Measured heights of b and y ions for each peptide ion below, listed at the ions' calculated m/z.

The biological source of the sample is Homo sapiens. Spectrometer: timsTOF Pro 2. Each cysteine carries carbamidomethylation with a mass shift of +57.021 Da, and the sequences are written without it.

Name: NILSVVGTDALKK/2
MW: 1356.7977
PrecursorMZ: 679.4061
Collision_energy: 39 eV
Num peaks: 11
388.292 60 y3
428.250 50 b4
459.329 96 y4
574.356 35 y5
626.387 41 b6
675.404 18 y6
732.425 100 y7
831.493 45 y8
930.562 93 y9
1017.594 69 y10
1130.678 50 y11

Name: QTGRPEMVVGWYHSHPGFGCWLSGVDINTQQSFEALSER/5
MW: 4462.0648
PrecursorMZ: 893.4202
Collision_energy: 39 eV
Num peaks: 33
230.114 62 b2
287.135 13 b3
304.162 44 y2
391.194 62 y3
426.217 46 y7++
499.758 38 b9++
504.278 100 y4
533.762 51 y9++
575.315 33 y5
597.791 31 y10++
621.308 45 b11++
648.315 20 y11++
669.331 55 b6
704.357 43 y6
705.336 51 y12++
800.372 37 b7
814.886 50 b14++
819.392 60 y14++
851.426 41 y7
868.926 70 y15++
899.440 16 b8
938.458 46 y8
997.495 43 y18++
1033.986 32 b18++
1055.530 44 b10
1066.516 28 y9
1142.512 24 b20++
1170.550 67 y20++
1194.575 32 y10
1235.552 41 b21++
1272.595 56 y22++
1295.623 24 y11
1409.666 4 y12

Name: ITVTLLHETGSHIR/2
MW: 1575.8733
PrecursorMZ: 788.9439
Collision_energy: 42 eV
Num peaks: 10
415.255 100 b4
641.423 28 b6
670.363 41 y6
778.482 38 b7
799.406 66 y7
907.525 49 b8
936.465 40 y8
1049.549 53 y9
1065.594 31 b10
1162.633 46 y10

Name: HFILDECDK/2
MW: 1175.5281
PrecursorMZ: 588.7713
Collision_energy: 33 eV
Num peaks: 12
285.135 92 b2
398.219 67 b3
422.170 77 y3
511.303 47 b4
551.213 67 y4
626.330 60 b5
666.240 52 y5
755.372 66 b6
779.324 100 y6
892.408 82 y7
1030.430 27 b8
1039.476 87 y8

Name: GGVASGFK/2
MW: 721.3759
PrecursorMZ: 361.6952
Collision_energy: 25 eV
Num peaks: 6
294.181 20 y2
351.203 17 y3
438.235 40 y4
509.272 100 y5
608.340 16 y6
665.362 15 y7

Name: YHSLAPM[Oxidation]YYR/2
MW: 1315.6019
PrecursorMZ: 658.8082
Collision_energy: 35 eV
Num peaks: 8
301.130 100 b2
388.162 17 b3
501.246 21 y3
572.283 43 b5
745.334 35 y5
816.371 33 y6
929.455 25 y7
1016.487 35 y8